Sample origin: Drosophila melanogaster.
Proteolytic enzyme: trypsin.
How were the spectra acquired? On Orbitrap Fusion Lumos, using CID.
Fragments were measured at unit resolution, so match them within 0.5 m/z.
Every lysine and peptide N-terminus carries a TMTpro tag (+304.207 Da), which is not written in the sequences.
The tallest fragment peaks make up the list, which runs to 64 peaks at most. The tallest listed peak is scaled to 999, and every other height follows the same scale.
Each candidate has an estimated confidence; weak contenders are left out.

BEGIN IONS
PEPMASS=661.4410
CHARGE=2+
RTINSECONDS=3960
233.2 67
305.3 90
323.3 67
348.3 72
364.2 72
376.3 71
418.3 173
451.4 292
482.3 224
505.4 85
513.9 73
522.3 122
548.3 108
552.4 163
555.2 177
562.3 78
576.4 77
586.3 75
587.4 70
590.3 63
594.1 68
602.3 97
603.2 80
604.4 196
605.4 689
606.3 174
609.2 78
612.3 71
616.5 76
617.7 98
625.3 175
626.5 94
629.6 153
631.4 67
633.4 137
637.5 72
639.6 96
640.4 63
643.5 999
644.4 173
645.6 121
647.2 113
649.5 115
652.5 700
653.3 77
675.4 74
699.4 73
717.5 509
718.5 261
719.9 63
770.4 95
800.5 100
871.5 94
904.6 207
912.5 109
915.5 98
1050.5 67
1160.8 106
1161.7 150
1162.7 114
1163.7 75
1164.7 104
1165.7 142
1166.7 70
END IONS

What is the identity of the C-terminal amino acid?
K, that is, lysine.

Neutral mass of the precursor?
1320.867 Da, where the mass equals 2 times (m/z − 1.00728).

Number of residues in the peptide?
Peptide length = 7 residues.

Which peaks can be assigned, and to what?
y1	451.4
y3	605.4
y4	718.5
y6	904.6
b1	418.3
b2	505.4
b3	604.4
b4	717.5
b6	871.5
b3-H2O	586.3
b4-H2O	699.4
a3	576.4
p-H2O^2+	652.5
y3 M+1	606.3

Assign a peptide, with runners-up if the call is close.
1) ISVIPGK (confidence 95%)